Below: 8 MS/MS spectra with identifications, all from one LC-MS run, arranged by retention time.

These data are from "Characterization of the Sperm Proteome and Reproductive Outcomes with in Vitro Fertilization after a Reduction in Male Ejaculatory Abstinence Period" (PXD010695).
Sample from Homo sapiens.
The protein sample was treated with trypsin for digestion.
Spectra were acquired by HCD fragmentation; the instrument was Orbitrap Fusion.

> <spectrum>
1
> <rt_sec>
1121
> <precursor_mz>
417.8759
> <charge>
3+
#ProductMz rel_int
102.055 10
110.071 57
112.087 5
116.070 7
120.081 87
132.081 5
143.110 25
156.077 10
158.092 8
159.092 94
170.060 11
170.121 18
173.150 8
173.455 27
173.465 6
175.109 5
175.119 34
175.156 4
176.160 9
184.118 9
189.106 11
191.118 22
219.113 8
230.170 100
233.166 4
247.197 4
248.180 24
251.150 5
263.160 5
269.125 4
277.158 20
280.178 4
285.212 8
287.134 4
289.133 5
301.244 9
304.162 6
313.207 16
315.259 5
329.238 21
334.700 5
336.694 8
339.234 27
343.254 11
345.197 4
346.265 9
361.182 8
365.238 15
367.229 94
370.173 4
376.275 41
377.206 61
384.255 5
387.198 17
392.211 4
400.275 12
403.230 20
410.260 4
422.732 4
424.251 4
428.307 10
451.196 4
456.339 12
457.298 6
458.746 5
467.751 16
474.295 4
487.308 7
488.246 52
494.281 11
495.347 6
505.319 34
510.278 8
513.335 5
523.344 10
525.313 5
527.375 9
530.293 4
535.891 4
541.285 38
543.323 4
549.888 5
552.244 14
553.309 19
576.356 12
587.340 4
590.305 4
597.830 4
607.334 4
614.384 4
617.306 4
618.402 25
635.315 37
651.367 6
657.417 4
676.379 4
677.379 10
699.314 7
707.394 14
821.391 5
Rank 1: (tmt)-HWFTM(ox)ER, very high
Chemical formula: C54[13C]4H83N14[15N]O14S; Cleavages seen: 6 of 6; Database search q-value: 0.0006
Peak annotations: 230.170 (whole tag), 159.092 (immonium W), 367.229 (b_1), 120.081 (immonium F), 110.071 (immonium H), 488.246 (y_4-CH4SO), 635.315 (y_5-CH4SO), 175.119 (y_1), 339.234 (a_1), 277.158 (b_2²⁺), 553.309 (b_2), 387.198 (y_3-CH4SO), 552.244 (y_4), 102.055 (immonium E), 184.118 (b_1²⁺), 158.092 (y_1-NH3), 699.314 (y_5), 304.162 (y_2), 821.391 (y_6-CH4SO), 525.313 (a_2), 112.087 (immonium R-NH3), 451.196 (y_3), 287.134 (y_2-NH3), 392.211 (b_4-H2O²⁺)

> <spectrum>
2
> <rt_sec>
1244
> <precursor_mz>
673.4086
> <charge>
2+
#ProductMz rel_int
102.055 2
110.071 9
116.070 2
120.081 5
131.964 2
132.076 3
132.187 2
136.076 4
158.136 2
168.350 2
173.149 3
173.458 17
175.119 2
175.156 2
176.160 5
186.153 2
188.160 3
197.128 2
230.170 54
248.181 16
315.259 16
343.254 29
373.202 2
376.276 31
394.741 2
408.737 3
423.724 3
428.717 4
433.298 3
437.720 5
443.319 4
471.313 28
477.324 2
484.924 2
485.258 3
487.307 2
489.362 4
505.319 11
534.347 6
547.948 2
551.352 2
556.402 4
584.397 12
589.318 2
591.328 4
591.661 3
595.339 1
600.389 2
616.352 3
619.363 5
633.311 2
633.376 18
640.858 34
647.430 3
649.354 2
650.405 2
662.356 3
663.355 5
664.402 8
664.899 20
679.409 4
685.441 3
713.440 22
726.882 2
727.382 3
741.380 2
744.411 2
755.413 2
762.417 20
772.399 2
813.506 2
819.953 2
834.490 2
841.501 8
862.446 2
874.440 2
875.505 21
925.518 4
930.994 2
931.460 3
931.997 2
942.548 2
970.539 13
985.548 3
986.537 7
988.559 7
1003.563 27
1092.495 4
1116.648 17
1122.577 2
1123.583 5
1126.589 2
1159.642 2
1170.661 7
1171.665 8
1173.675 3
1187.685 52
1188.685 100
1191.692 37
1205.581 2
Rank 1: (tmt)-LQLEQEK(tmt), very high
Chemical formula: C54[13C]8H106N12[15N]2O18; Cleavages seen: 6 of 6; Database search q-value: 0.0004
Peak annotations: 230.170 (whole tag), 376.276 (y_1), 343.254 (b_1), 471.313 (b_2), 1003.563 (y_6), 713.440 (b_4), 875.505 (y_5), 762.417 (y_4), 664.899 (parent-NH3²⁺), 633.376 (y_3), 315.259 (a_1), 970.539 (b_6), 584.397 (b_3), 505.319 (y_2), 841.501 (b_5), 664.402 (parent-H2O²⁺), 986.537 (y_6-NH3), 556.402 (a_3), 443.319 (a_2), 616.352 (y_3-NH3), 985.548 (y_6-H2O), 685.441 (a_4), 942.548 (a_6), 744.411 (y_4-H2O), 813.506 (a_5), 373.202 (y_4-NH3²⁺), 487.307 (y_2-H2O), 102.055 (immonium E)

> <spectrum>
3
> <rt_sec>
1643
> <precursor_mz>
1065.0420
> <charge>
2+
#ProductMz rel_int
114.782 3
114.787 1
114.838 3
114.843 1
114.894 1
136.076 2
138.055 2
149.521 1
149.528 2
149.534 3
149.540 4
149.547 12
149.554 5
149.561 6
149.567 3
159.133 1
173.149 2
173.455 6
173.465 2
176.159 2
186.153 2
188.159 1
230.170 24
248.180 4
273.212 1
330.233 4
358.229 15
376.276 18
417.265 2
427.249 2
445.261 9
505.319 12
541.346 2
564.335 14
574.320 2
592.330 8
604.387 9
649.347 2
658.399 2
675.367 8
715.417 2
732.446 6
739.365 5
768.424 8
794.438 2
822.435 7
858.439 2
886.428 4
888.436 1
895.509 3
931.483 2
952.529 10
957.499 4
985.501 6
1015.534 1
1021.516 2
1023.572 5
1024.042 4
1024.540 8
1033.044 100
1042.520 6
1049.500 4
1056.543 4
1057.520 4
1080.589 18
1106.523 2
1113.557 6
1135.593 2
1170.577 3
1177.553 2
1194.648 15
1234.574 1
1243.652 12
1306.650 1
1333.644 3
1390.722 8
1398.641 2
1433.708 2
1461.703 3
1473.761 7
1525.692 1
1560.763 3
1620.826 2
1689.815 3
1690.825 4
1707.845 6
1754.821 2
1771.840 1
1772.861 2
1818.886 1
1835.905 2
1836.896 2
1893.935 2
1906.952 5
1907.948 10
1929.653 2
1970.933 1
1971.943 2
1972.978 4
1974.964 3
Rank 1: (tmt)-QSFM(ox)FYGAGYQVEK(tmt), very high
Chemical formula: C93[13C]8H147N19[15N]2O27S; Cleavages seen: 13 of 13; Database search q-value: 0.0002
Peak annotations: 1033.044 (parent-CH4SO²⁺), 230.170 (whole tag), 376.276 (y_1), 1080.589 (y_8), 358.229 (b_1), 564.335 (a_3), 1243.652 (y_9), 505.319 (y_2), 952.529 (y_6), 445.261 (b_2), 604.387 (y_3), 592.330 (b_3), 675.367 (b_4-CH4SO), 1390.722 (y_10), 822.435 (b_5-CH4SO), 1473.761 (y_11-CH4SO), 732.446 (y_4), 985.501 (b_6-CH4SO), 1113.557 (b_8-CH4SO), 1042.520 (b_7-CH4SO), 739.365 (b_4), 1023.572 (y_7), 330.233 (a_1), 1690.825 (b_13-CH4SO isotope), 886.428 (b_5), 1049.500 (b_6), 1461.703 (b_11-CH4SO), 1689.815 (b_13-CH4SO), 1333.644 (b_10-CH4SO), 1170.577 (b_9-CH4SO), 895.509 (y_5), 1560.763 (b_12-CH4SO), 417.265 (a_2), 858.439 (a_5), 574.320 (b_3-H2O), 1620.826 (y_12-CH4SO), 136.076 (immonium Y), 427.249 (b_2-H2O), 1106.523 (b_7), 715.417 (y_4-NH3), 1754.821 (y_13-NH3), 1177.553 (b_8), 1234.574 (b_9), 1525.692 (b_11)

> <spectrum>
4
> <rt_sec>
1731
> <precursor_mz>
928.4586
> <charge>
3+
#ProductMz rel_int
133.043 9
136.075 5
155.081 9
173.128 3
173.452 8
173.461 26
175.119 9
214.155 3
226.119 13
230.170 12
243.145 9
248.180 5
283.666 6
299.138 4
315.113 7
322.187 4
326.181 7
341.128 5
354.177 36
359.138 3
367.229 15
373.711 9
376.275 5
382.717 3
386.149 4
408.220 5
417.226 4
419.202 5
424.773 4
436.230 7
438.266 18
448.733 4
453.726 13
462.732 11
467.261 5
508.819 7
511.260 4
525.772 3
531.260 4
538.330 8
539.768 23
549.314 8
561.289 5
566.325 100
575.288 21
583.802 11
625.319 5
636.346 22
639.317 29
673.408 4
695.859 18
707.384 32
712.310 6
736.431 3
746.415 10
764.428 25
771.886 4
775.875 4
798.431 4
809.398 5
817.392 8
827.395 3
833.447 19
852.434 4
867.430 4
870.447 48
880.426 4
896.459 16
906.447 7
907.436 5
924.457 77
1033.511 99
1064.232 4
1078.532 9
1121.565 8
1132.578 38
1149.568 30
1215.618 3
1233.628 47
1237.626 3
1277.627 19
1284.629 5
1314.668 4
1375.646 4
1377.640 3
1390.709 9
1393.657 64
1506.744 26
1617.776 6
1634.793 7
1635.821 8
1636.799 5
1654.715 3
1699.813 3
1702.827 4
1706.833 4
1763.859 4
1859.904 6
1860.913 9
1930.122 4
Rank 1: (tmt)-HAQPTC(cam)PGAQLC(cam)TVYYASLNFR, very high
Chemical formula: C120[13C]4H188N33[15N]O35S2; Cleavages seen: 20 of 21; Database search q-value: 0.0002
Peak annotations: 566.325 (b_3), 1033.511 (y_8), 924.457 (b_6), 1393.657 (y_11), 870.447 (y_7), 1233.628 (y_10), 1132.578 (y_9), 354.177 (PGAQ internal), 707.384 (y_6), 1149.568 (b_9), 639.317 (b_10²⁺), 1506.744 (y_12), 764.428 (b_5), 539.768 (b_8²⁺), 636.346 (y_5), 575.288 (b_9²⁺), 1277.627 (b_10), 695.859 (b_11²⁺), 438.266 (b_2), 896.459 (a_6), 367.229 (b_1), 453.726 (b_6-H2O²⁺), 226.119 (QP internal), 230.170 (whole tag), 462.732 (b_6²⁺), 746.415 (b_5-H2O), 1860.913 (y_16 isotope), 373.711 (b_5-H2O²⁺), 1390.709 (b_11), 175.119 (y_1), 1078.532 (b_8), 133.043 (immonium C(cam)), 155.081 (PG internal), 549.314 (y_4), 817.392 (b_13-H2O²⁺), 538.330 (a_3), 906.447 (b_6-H2O), 315.113 (C(cam)PG internal), 1634.793 (y_13), 436.230 (y_3), 283.666 (b_3²⁺), 1859.904 (y_16), 1617.776 (y_13-NH3), 136.075 (immonium Y), 419.202 (y_3-NH3), 467.261 (PGAQL internal), 341.128 (PTC(cam)-H2O internal), 907.436 (b_6-NH3), 809.398 (y_13-NH3²⁺), 1375.646 (y_11-H2O), 386.149 (C(cam)PGA internal), 775.875 (b_12²⁺), 322.187 (y_2), 531.260 (b_8-NH3²⁺), 511.260 (b_7²⁺), 852.434 (y_7-H2O), 736.431 (a_5), 382.717 (b_5²⁺), 359.138 (PTC(cam) internal), 1215.618 (y_10-H2O)

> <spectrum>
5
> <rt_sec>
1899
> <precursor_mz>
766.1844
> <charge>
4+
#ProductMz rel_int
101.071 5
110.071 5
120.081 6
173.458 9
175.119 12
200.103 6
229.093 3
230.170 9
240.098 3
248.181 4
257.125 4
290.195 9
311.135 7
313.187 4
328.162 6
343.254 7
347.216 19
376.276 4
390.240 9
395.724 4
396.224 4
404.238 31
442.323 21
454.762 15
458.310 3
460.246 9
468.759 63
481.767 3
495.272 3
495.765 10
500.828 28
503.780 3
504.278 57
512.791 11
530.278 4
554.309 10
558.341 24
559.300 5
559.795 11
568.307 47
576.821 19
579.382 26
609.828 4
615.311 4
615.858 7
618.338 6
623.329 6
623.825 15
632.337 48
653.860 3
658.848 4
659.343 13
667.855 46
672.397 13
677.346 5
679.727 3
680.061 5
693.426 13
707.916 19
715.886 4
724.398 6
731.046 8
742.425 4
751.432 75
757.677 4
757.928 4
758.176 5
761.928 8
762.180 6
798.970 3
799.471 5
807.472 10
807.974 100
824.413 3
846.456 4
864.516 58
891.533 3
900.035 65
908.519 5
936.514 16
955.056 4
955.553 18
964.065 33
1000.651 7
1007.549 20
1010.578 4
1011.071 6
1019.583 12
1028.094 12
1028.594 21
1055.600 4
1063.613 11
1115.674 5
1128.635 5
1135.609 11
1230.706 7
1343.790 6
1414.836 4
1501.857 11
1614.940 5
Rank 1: (tmt)-LVHNNEAQQAIISALDDANK(tmt)GIIR, very high
Chemical formula: C127[13C]8H227N37[15N]2O41; Cleavages seen: 19 of 23; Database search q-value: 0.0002
Peak annotations: 807.974 (y_13²⁺), 751.432 (y_12²⁺), 900.035 (y_15²⁺), 468.759 (b_6²⁺), 864.516 (y_14²⁺), 504.278 (b_7²⁺), 632.337 (b_9²⁺), 568.307 (b_8²⁺), 667.855 (b_10²⁺), 964.065 (y_16²⁺), 404.238 (b_5²⁺), 500.828 (y_7²⁺), 579.382 (b_3), 558.341 (y_8²⁺), 1028.594 (y_17²⁺ isotope), 442.323 (b_2), 1007.549 (b_7), 707.916 (y_11²⁺), 347.216 (b_4²⁺), 955.553 (y_16-NH3²⁺), 936.514 (b_6), 623.825 (b_9-NH3²⁺), 659.343 (b_10-NH3²⁺), 693.426 (b_4), 672.397 (y_10²⁺), 1028.094 (y_17²⁺), 175.119 (y_1), 1019.583 (y_17-NH3²⁺), 559.795 (b_8-NH3²⁺), 1135.609 (b_8), 1063.613 (y_18²⁺), 1501.857 (y_12), 495.765 (b_7-NH3²⁺), 807.472 (b_5), 460.246 (b_6-NH3²⁺), 230.170 (whole tag), 290.195 (b_3²⁺), 761.928 (parent-NH3⁴⁺), 1000.651 (y_7), 1230.706 (y_9), 343.254 (b_1), 615.858 (y_9²⁺), 328.162 (AQQ internal), 623.329 (b_9-H2O²⁺), 724.398 (b_11²⁺), 1343.790 (y_10), 200.103 (AQ internal), 762.180 (parent-NH3⁴⁺ isotope), 110.071 (immonium H), 101.071 (immonium Q), 1614.940 (y_13), 908.519 (a_6), 799.471 (y_13-H2O²⁺ isotope), 559.300 (b_8-H2O²⁺), 1115.674 (y_8), 658.848 (b_10-H2O²⁺), 313.187 (QAI internal), 955.056 (y_16-H2O²⁺), 395.724 (b_5-NH3²⁺), 742.425 (y_12-H2O²⁺), 1414.836 (y_11), 257.125 (QQ internal), 715.886 (b_11-NH3²⁺), 458.310 (y_4), 798.970 (y_13-H2O²⁺), 495.272 (b_7-H2O²⁺), 229.093 (NN internal)

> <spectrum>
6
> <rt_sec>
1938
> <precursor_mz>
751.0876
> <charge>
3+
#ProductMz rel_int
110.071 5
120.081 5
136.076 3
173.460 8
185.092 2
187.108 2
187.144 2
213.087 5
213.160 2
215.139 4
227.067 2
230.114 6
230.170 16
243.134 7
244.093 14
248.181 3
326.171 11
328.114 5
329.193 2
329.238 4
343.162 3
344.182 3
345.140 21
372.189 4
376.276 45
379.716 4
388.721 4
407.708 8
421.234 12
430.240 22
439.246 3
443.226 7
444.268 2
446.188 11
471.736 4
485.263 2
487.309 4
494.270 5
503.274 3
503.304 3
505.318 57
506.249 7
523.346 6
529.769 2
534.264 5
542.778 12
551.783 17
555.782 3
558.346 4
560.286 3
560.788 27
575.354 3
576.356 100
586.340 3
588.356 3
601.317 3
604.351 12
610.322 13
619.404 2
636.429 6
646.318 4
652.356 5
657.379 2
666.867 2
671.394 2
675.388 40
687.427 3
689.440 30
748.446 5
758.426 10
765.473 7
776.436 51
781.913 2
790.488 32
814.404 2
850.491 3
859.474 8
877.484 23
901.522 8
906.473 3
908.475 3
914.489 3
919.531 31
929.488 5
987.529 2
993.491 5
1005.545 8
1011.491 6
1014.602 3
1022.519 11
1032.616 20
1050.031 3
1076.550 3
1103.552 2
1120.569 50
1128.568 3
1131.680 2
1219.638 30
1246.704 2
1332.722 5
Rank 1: (tmt)-VSSTATTQDVIETLAEK(tmt), very high
Chemical formula: C91[13C]8H169N21[15N]2O35; Cleavages seen: 15 of 16; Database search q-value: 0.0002
Peak annotations: 576.356 (y_3), 505.318 (y_2), 776.436 (b_6), 1120.569 (b_9), 376.276 (y_1), 675.388 (b_5), 790.488 (y_5), 919.531 (y_6), 689.440 (y_4), 1219.638 (b_10), 877.484 (b_7), 345.140 (TQD internal), 1032.616 (y_7), 230.170 (whole tag), 244.093 (QD internal), 604.351 (b_4), 326.171 (IET-H2O internal), 446.188 (TTQD internal), 758.426 (b_6-H2O), 1005.545 (b_8), 901.522 (y_6-H2O), 859.474 (b_7-H2O), 243.134 (IE internal), 230.114 (TQ internal), 1332.722 (b_11), 748.446 (a_6), 215.139 (TL internal), 487.309 (y_2-H2O), 329.238 (b_1), 558.346 (y_3-H2O), 1014.602 (y_7-H2O), 344.182 (IET internal), 586.340 (b_4-H2O), 503.304 (b_3), 343.162 (QDV internal), 657.379 (b_5-H2O), 213.160 (VI internal), 187.144 (TL-CO internal), 1103.552 (b_9-NH3), 1246.704 (y_9), 987.529 (b_8-H2O), 1131.680 (y_8)

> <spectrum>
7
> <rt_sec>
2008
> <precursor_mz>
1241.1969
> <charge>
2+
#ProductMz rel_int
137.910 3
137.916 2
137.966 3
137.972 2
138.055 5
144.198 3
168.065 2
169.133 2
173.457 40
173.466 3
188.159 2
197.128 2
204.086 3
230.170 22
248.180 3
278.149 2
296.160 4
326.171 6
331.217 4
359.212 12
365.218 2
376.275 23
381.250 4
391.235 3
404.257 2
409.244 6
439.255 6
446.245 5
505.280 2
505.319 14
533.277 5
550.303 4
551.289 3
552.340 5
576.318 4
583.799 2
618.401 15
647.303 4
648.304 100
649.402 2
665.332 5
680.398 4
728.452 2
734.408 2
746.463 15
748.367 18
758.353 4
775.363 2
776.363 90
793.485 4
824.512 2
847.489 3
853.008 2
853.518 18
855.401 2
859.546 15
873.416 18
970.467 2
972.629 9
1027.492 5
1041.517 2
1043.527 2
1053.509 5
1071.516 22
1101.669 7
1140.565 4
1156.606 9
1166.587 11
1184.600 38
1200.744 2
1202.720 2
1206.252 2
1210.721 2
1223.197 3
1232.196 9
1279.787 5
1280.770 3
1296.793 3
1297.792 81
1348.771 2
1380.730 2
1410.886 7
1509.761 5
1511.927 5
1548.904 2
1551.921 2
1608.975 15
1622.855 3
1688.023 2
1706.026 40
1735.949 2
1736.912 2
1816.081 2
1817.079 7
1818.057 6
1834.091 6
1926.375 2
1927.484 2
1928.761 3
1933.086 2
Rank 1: (tmt)-ESSDQPPTIPVEILQLEK(tmt), very high
Chemical formula: C105[13C]8H187N23[15N]2O36; Cleavages seen: 17 of 17; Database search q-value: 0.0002
Peak annotations: 648.304 (b_4), 776.363 (b_5), 1297.792 (y_9), 1706.026 (y_13), 1184.600 (b_9), 376.275 (y_1), 1071.516 (b_8), 230.170 (whole tag), 853.518 (y_13²⁺), 873.416 (b_6), 748.367 (a_5), 746.463 (y_4), 859.546 (y_5), 1608.975 (y_12), 618.401 (y_3), 505.319 (y_2), 359.212 (b_1), 1166.587 (b_9-H2O), 1232.196 (parent-H2O²⁺), 972.629 (y_6), 1156.606 (a_9), 1817.079 (y_14-NH3), 1410.886 (y_10), 1101.669 (y_7), 409.244 (PPTI internal), 326.171 (PVE internal), 1834.091 (y_14), 439.255 (IPVE internal), 446.245 (b_2), 1053.509 (b_8-H2O), 1509.761 (b_12), 1511.927 (y_11), 1279.787 (y_9-H2O), 533.277 (b_3), 552.340 (PVEIL internal), 680.398 (PVEILQ internal), 296.160 (PPT internal), 331.217 (a_1), 758.353 (b_5-H2O), 1622.855 (b_13), 1280.770 (y_9-NH3), 728.452 (y_4-H2O), 1380.730 (b_11), 1043.527 (a_8), 649.402 (y_9²⁺), 1816.081 (y_14-H2O), 1200.744 (y_8), 197.128 (PV internal), 169.133 (PV-CO internal), 1688.023 (y_13-H2O), 505.280 (a_3), 855.401 (b_6-H2O), 970.467 (b_7), 278.149 (PPT-H2O internal)

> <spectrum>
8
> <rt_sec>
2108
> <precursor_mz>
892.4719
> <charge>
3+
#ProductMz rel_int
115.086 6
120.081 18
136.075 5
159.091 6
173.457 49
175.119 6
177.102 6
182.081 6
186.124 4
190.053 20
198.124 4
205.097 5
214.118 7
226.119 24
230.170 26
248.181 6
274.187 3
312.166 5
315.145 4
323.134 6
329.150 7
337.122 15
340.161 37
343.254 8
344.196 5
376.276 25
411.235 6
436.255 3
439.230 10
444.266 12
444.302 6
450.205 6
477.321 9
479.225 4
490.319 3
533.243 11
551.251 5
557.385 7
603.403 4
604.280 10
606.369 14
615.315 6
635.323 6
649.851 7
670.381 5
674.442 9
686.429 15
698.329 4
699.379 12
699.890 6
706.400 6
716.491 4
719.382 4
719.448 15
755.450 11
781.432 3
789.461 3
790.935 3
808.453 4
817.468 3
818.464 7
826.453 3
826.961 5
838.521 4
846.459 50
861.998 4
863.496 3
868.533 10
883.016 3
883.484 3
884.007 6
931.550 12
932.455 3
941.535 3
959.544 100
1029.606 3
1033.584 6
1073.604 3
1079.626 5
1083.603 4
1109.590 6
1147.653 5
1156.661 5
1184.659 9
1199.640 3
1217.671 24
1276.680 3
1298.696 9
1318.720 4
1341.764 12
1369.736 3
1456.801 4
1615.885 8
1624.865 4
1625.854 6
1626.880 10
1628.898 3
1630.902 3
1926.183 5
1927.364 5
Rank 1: (ac)-M(ox)FLTAVNPQPLSTPSWQIETK(tmt), very high
Chemical formula: C119[13C]4H192N27[15N]O36S; Cleavages seen: 13 of 20; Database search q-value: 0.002
Peak annotations: 340.161 (NPQ internal), 230.170 (whole tag), 376.276 (y_1), 1217.671 (y_8), 190.053 (b_1), 120.081 (immonium F), 719.448 (y_4), 337.122 (b_2), 606.369 (y_3), 533.243 (b_4-H2O), 604.280 (b_5-H2O), 439.230 (VNPQ internal), 477.321 (y_2), 1615.885 (y_12), 450.205 (b_3), 1033.584 (y_6), 159.091 (immonium W), 551.251 (b_4), 808.453 (y_12²⁺), 1318.720 (y_9), 436.255 (PQPL internal), 932.455 (b_8)